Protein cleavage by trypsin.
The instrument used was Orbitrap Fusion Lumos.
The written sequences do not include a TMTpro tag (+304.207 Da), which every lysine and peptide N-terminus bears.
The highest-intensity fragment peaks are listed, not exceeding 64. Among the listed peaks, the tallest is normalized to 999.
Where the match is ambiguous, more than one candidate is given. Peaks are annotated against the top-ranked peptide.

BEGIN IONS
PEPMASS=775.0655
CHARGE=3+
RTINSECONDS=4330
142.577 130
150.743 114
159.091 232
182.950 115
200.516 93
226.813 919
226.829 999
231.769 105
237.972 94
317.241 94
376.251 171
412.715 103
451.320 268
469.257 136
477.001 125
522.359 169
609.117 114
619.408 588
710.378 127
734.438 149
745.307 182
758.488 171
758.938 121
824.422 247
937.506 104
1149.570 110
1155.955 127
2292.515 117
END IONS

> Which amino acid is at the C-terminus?
It is lysine (K).

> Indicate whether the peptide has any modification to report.
Negative.

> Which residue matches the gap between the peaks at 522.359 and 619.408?
The spacing comes out at 97.049. That corresponds to proline (P), residue mass 97.053.

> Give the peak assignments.
y(1) (451.32) | y(2) (522.36) | y(3) (619.41) | y(4) (734.44) | b(1) (376.25) | b(4) (710.38) | b(5) (824.42) | b(6) (937.51) | Imm-W (159.09)

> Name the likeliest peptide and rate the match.
AYGNNLYSEWSDPAK, near certain, 99%